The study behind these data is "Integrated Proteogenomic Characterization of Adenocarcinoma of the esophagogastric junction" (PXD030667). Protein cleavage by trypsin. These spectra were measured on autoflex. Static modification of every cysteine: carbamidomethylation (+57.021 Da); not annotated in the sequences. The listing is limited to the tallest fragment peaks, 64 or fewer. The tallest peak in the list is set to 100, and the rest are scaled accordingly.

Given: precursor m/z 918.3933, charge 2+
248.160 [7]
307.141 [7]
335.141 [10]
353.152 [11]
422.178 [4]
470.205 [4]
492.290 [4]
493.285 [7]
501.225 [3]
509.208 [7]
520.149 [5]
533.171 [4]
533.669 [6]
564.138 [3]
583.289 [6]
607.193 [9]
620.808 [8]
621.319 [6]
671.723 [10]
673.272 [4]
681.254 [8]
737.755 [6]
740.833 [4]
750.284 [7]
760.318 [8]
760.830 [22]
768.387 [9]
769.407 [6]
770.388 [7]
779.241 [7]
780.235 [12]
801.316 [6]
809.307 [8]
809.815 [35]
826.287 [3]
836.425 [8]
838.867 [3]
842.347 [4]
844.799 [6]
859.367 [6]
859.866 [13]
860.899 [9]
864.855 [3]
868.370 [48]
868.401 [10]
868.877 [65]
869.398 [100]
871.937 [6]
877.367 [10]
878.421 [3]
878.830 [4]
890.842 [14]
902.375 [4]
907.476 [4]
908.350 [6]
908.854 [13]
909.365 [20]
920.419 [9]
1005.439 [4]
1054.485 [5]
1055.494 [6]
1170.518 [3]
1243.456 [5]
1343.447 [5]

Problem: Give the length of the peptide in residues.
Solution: 16 residues long.

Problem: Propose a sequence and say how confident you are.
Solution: KDQEGDSAAALS[+79.9663]LYCK
Assignment confidence: 99%

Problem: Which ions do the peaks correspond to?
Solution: 307.14 y2, 470.21 y3, 501.23 b4, 583.29 y4, 673.27 b6, 750.28 y5, 836.43 y7-H3PO4, 869.40 precursor-H3PO4²⁺, 902.38 b9, 1005.44 y8

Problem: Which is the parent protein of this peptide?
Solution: Serine/threonine-protein kinase ULK3 (ULK3, Q6PHR2), residues 294 to 309.

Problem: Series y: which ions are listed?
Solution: y2, y3, y4, y5 and y8.

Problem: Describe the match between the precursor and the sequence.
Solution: Expected m/z 918.3977; deviation -4.8 ppm.

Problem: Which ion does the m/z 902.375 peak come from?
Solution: The m/z 902.375 peak is b9, meaning the first 9 residues (KDQEGDSAA), charge 1+.